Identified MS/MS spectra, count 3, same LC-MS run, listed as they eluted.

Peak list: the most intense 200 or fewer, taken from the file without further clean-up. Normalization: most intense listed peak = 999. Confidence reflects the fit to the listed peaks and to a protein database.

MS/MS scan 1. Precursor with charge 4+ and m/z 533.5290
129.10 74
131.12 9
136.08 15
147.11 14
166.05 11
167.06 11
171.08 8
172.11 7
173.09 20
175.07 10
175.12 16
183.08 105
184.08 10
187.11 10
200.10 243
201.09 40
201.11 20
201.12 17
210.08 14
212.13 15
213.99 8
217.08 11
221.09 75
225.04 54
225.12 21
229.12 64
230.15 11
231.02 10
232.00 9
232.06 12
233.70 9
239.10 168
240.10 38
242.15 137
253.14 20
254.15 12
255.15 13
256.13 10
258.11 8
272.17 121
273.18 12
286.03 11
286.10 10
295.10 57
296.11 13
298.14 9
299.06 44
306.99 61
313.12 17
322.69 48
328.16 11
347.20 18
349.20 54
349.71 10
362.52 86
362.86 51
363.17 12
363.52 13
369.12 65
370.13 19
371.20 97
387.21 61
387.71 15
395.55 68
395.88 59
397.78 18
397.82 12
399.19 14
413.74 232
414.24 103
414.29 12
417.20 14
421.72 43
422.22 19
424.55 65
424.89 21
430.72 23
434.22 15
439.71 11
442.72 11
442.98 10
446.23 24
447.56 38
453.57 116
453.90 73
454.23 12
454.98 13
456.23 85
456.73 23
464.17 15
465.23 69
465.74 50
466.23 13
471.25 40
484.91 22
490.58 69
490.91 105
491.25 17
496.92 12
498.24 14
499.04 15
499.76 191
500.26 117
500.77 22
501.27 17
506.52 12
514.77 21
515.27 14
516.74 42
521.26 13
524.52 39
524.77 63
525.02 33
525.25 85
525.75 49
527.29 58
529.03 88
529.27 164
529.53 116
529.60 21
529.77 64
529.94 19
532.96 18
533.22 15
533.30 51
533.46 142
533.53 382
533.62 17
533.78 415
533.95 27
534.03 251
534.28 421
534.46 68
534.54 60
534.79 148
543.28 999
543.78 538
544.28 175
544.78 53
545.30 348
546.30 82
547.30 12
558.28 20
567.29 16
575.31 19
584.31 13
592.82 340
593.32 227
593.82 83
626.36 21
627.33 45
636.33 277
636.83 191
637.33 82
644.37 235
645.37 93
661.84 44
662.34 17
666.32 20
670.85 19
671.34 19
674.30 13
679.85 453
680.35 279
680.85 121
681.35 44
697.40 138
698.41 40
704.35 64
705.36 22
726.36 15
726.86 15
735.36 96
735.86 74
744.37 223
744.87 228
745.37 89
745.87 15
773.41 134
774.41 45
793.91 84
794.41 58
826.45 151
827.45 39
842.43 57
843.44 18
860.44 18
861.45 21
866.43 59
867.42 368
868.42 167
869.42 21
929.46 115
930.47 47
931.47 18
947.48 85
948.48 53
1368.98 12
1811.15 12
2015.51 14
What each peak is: 173.09 b3 2+, 175.07 internal-SS, 175.12 y1, 187.11 internal-SV, 201.12 internal-TV, 217.08 internal-TD, 229.12 internal-VE, 230.15 b2, 322.69 b6 2+, 362.52 y10 3+, 362.86 y10 3+ isotope, 387.21 b7 2+, 387.71 b7 2+ isotope, 395.55 y11 3+, 395.88 y11 3+ isotope, 413.74 y7 2+, 414.24 y7 2+ isotope, 417.20 internal-TDTV, 421.72 b8-H2O 2+, 422.22 b8-H2O 2+ isotope, 424.55 y12 3+, 424.89 y12 3+ isotope, 430.72 b8 2+, 446.23 b4, 453.57 y13 3+, 453.90 y13 3+ isotope, 454.23 y13 3+ 2nd isotope, 465.23 b9-H2O 2+, 465.74 b9-H2O 2+ isotope, 466.23 b9-H2O 2+ 2nd isotope, 471.25 y8 2+, 499.76 y9 2+, 500.26 y9 2+ isotope, 500.77 y9 2+ 2nd isotope, 501.27 y9 2+ 3rd isotope, 514.77 b10-H2O 2+, 515.27 b10-H2O 2+ isotope, 527.29 b5-H2O, 529.03 parent-H2O 4+, 529.27 parent-NH3 4+, 529.53 parent-NH3 4+ isotope, 529.60 y15 3+, 533.53 parent 4+, 533.78 parent 4+ isotope, 534.03 parent 4+ 2nd isotope, 534.28 parent 4+ 3rd isotope, 543.28 y10 2+, 543.78 y10 2+ isotope, 544.28 y10 2+ 2nd isotope, 544.78 y10 2+ 3rd isotope, 545.30 b5, 546.30 b5 isotope, 547.30 b5 2nd isotope, 558.28 b11-H2O 2+, 567.29 b11 2+, 592.82 y11 2+, 593.32 y11 2+ isotope, 593.82 y11 2+ 2nd isotope, 626.36 b6-H2O, 636.33 y12 2+, 636.83 y12 2+ isotope, 637.33 y12 2+ 2nd isotope, 644.37 b6, 645.37 b6 isotope, 670.85 y13-H2O 2+, 671.34 y13-NH3 2+, 679.85 y13 2+, 680.35 y13 2+ isotope, 680.85 y13 2+ 2nd isotope, 681.35 y13 2+ 3rd isotope, 735.36 y14-H2O 2+, 735.86 y14-H2O 2+ isotope, 744.37 y14 2+, 744.87 y14 2+ isotope, 745.37 y14 2+ 2nd isotope, 745.87 y14 2+ 3rd isotope, 773.41 b7, 774.41 b7 isotope, 793.91 y15 2+, 794.41 y15 2+ isotope, 842.43 b8-H2O, 843.44 b8-H2O isotope, 860.44 b8, 929.46 b9-H2O, 930.47 b9-H2O isotope, 931.47 b9-H2O 2nd isotope, 947.48 b9, 948.48 b9 isotope
Ranking: {"KTDTVVESSVSGDHSGTLRR": 0.99}
Formula: C86H147N29O34; Protein: Rho guanine nucleotide exchange factor 38 (ARHGEF38, Q9NXL2); Location: 33-52; Neutral mass: 2130.087 Da

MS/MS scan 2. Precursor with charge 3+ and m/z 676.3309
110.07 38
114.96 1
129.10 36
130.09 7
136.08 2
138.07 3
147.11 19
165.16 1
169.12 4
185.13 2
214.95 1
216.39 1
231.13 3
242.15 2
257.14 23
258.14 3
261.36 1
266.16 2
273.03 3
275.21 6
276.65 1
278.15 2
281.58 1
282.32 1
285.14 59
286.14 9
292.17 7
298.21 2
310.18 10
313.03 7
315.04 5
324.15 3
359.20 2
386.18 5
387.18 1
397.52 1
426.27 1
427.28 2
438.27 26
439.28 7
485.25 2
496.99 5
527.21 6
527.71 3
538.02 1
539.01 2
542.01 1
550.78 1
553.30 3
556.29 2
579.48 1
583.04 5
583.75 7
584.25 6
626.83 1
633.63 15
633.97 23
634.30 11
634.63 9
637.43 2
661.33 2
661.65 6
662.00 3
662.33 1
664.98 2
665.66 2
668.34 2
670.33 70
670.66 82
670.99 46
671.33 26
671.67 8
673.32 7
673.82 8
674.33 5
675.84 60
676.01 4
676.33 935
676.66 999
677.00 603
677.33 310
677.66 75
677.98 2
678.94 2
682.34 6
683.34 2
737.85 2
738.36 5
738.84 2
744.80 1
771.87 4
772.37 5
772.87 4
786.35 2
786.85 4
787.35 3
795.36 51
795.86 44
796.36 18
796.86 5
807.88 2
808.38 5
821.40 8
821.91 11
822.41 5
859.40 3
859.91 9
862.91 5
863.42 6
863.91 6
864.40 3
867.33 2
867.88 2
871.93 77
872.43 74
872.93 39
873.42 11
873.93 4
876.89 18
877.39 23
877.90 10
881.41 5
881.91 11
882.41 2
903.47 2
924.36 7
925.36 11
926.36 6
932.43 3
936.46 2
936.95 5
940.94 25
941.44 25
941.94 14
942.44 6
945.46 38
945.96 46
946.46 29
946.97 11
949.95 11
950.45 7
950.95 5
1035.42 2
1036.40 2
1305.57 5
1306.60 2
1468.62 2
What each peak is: 110.07 immonium H, 129.10 y1-H2O, 130.09 y1-NH3, 136.08 immonium Y, 147.11 y1, 257.14 a2, 258.14 a2 isotope, 275.21 y2, 285.14 b2, 286.14 b2 isotope, 292.17 internal-YK, 386.18 b3, 387.18 b3 isotope, 438.27 y3, 439.28 y3 isotope, 485.25 b4, 550.78 y8 2+, 553.30 y4, 556.29 b5, 670.33 parent-H2O 3+, 670.66 parent-H2O 3+ isotope, 670.99 parent-H2O 3+ 2nd isotope, 671.33 parent-H2O 3+ 3rd isotope, 673.32 b11 2+, 673.82 b11 2+ isotope, 674.33 b11 2+ 2nd isotope, 676.33 parent 3+, 676.66 parent 3+ isotope, 677.00 parent 3+ 2nd isotope, 677.33 parent 3+ 3rd isotope, 682.34 y5, 683.34 y5 isotope, 737.85 b12 2+, 771.87 y12 2+, 772.37 y12 2+ isotope, 772.87 y12 2+ 2nd isotope, 786.35 b13-H2O 2+, 786.85 b13-NH3 2+, 787.35 b13-NH3 2+ isotope, 795.36 b13 2+, 795.86 b13 2+ isotope, 796.36 b13 2+ 2nd isotope, 796.86 b13 2+ 3rd isotope, 821.40 y13 2+, 821.91 y13 2+ isotope, 822.41 y13 2+ 2nd isotope, 863.42 y14-NH3 2+, 863.91 y14-NH3 2+ isotope, 867.88 b14-H2O 2+, 871.93 y14 2+, 872.43 y14 2+ isotope, 872.93 y14 2+ 2nd isotope, 876.89 b14 2+, 877.39 b14 2+ isotope, 877.90 b14 2+ 2nd isotope, 932.43 b15-NH3 2+, 936.46 y15-H2O 2+, 936.95 y15-NH3 2+, 940.94 b15 2+, 941.44 b15 2+ isotope, 941.94 b15 2+ 2nd isotope, 942.44 b15 2+ 3rd isotope, 945.46 y15 2+, 945.96 y15 2+ isotope, 946.46 y15 2+ 2nd isotope, 946.97 y15 2+ 3rd isotope
Ranking: {"HFTVAQNERFDEDYKK": 0.99}
Formula: C90H131N25O29; Protein: Sulfotransferase 1C4 (SULT1C4, O75897); Location: 274-289; Neutral mass: 2025.971 Da

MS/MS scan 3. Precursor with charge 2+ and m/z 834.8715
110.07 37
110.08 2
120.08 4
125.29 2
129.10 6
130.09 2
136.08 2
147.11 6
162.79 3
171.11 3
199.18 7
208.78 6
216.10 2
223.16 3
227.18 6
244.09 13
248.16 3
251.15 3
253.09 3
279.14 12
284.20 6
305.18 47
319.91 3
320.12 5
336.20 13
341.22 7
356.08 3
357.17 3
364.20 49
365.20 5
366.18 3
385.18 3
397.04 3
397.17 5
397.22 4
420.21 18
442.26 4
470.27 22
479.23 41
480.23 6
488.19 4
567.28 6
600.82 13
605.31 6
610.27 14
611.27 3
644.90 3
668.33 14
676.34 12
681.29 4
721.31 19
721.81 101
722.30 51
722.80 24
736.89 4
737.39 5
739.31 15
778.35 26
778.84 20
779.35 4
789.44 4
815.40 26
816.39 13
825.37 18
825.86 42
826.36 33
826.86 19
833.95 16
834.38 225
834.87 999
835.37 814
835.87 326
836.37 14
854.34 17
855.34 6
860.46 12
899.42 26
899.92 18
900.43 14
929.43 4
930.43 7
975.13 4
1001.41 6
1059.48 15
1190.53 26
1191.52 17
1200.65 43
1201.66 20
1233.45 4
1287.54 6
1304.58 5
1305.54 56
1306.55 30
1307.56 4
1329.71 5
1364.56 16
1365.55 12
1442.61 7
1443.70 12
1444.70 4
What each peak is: 110.07 immonium H, 120.08 immonium F, 129.10 y1-H2O, 130.09 y1-NH3, 147.11 y1, 223.16 internal-LH-CO, 248.16 y2, 251.15 internal-LH, 253.09 internal-HD, 305.18 y3, 336.20 a3, 364.20 b3, 365.20 b3 isotope, 366.18 internal-LHD, 420.21 y4, 479.23 b4, 480.23 b4 isotope, 567.28 y5, 610.27 b5, 611.27 b5 isotope, 668.33 y6, 721.31 b6-H2O, 721.81 y12 2+, 739.31 b6, 778.35 y13 2+, 815.40 y7, 816.39 y7 isotope, 825.86 parent-H2O 2+, 826.36 parent-H2O 2+ isotope, 826.86 parent-H2O 2+ 2nd isotope, 834.87 parent 2+, 835.37 parent 2+ isotope, 835.87 parent 2+ 2nd isotope, 836.37 parent 2+ 3rd isotope, 854.34 b7, 855.34 b7 isotope, 930.43 y8, 1001.41 b8, 1059.48 y9, 1190.53 y10, 1287.54 y11-H2O, 1305.54 y11, 1306.55 y11 isotope, 1364.56 b11, 1442.61 y12
Ranking: {"(ac)-ALHDMEDFTFDGTK": 0.99}
Formula: C73H105N17O26S; Protein: Sulfotransferase 1C4 (SULT1C4, O75897); Location: 2-15; Neutral mass: 1667.728 Da

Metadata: Organism: Homo sapiens. The sample was digested using trypsin. The peptide ions were fragmented by HCD.